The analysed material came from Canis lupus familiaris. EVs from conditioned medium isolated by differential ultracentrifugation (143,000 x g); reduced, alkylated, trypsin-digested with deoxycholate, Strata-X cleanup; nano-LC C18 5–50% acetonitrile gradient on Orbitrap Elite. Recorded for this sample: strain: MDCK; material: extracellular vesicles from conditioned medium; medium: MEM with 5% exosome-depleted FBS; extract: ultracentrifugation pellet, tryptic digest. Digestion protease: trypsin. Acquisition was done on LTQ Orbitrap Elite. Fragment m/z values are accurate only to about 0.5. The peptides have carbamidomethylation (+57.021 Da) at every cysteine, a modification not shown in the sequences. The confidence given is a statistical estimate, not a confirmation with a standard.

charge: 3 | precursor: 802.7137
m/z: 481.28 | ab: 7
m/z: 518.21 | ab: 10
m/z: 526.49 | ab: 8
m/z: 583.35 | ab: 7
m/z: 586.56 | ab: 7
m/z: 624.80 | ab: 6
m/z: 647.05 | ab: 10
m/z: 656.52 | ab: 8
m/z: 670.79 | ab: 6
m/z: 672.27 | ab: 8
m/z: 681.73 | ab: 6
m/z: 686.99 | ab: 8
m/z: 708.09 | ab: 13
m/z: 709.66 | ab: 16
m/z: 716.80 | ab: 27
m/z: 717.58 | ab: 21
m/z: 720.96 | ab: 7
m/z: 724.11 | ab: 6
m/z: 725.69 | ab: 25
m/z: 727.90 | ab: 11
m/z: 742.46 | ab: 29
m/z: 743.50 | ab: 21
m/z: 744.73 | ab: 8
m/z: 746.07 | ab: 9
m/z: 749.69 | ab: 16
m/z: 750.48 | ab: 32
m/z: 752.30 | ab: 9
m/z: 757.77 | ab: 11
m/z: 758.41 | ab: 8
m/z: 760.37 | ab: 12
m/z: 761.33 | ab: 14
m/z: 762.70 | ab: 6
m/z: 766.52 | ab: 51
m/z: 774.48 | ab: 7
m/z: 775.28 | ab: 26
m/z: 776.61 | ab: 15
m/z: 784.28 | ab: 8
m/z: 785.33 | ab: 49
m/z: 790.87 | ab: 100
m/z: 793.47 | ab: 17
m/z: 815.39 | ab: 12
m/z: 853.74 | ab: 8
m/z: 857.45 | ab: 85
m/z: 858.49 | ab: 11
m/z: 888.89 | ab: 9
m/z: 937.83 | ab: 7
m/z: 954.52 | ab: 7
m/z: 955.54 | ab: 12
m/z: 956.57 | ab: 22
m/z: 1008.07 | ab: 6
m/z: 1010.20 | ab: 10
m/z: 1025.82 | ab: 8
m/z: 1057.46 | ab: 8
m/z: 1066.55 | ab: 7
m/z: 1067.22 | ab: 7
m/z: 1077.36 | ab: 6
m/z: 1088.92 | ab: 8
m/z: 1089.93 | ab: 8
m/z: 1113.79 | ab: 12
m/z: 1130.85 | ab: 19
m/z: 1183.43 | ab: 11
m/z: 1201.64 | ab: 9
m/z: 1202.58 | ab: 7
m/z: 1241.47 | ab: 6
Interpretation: QHFISFDSDQSGTVDPQELQK
Estimated confidence: almost certain
Not ruled out: n/a
Modified residues: none; Precursor error: +2.4 ppm; Matched intensity: 36%; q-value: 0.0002; Organism: Canis lupus; Observed mass: 2405.119 Da
Interpreted peaks:
m/z: 481.28 | ab: 7 | ion: n/a
m/z: 518.21 | ab: 10 | ion: n/a
m/z: 526.49 | ab: 8 | ion: b4
m/z: 583.35 | ab: 7 | ion: n/a
m/z: 586.56 | ab: 7 | ion: n/a
m/z: 624.80 | ab: 6 | ion: n/a
m/z: 647.05 | ab: 10 | ion: b11²⁺
m/z: 656.52 | ab: 8 | ion: n/a
m/z: 670.79 | ab: 6 | ion: n/a
m/z: 672.27 | ab: 8 | ion: n/a
m/z: 681.73 | ab: 6 | ion: n/a
m/z: 686.99 | ab: 8 | ion: n/a
m/z: 708.09 | ab: 13 | ion: n/a
m/z: 709.66 | ab: 16 | ion: n/a
m/z: 716.80 | ab: 27 | ion: n/a
m/z: 717.58 | ab: 21 | ion: n/a
m/z: 720.96 | ab: 7 | ion: n/a
m/z: 724.11 | ab: 6 | ion: n/a
m/z: 725.69 | ab: 25 | ion: b13²⁺
m/z: 727.90 | ab: 11 | ion: n/a
m/z: 742.46 | ab: 29 | ion: y6
m/z: 743.50 | ab: 21 | ion: n/a
m/z: 744.73 | ab: 8 | ion: n/a
m/z: 746.07 | ab: 9 | ion: n/a
m/z: 749.69 | ab: 16 | ion: n/a
m/z: 750.48 | ab: 32 | ion: n/a
m/z: 752.30 | ab: 9 | ion: n/a
m/z: 757.77 | ab: 11 | ion: n/a
m/z: 758.41 | ab: 8 | ion: n/a
m/z: 760.37 | ab: 12 | ion: b6
m/z: 761.33 | ab: 14 | ion: n/a
m/z: 762.70 | ab: 6 | ion: n/a
m/z: 766.52 | ab: 51 | ion: y14²⁺
m/z: 774.48 | ab: 7 | ion: n/a
m/z: 775.28 | ab: 26 | ion: b14²⁺
m/z: 776.61 | ab: 15 | ion: n/a
m/z: 784.28 | ab: 8 | ion: n/a
m/z: 785.33 | ab: 49 | ion: n/a
m/z: 790.87 | ab: 100 | ion: n/a
m/z: 793.47 | ab: 17 | ion: n/a
m/z: 815.39 | ab: 12 | ion: n/a
m/z: 853.74 | ab: 8 | ion: n/a
m/z: 857.45 | ab: 85 | ion: y7
m/z: 858.49 | ab: 11 | ion: y7 isotope
m/z: 888.89 | ab: 9 | ion: n/a
m/z: 937.83 | ab: 7 | ion: n/a
m/z: 954.52 | ab: 7 | ion: n/a
m/z: 955.54 | ab: 12 | ion: n/a
m/z: 956.57 | ab: 22 | ion: y8
m/z: 1008.07 | ab: 6 | ion: n/a
m/z: 1010.20 | ab: 10 | ion: b18²⁺
m/z: 1025.82 | ab: 8 | ion: n/a
m/z: 1057.46 | ab: 8 | ion: y9 or b19-H2O²⁺
m/z: 1066.55 | ab: 7 | ion: b19²⁺
m/z: 1067.22 | ab: 7 | ion: n/a
m/z: 1077.36 | ab: 6 | ion: b9
m/z: 1088.92 | ab: 8 | ion: n/a
m/z: 1089.93 | ab: 8 | ion: n/a
m/z: 1113.79 | ab: 12 | ion: n/a
m/z: 1130.85 | ab: 19 | ion: b20²⁺ or y20-H2O²⁺
m/z: 1183.43 | ab: 11 | ion: n/a
m/z: 1201.64 | ab: 9 | ion: y11
m/z: 1202.58 | ab: 7 | ion: y11 isotope
m/z: 1241.47 | ab: 6 | ion: n/a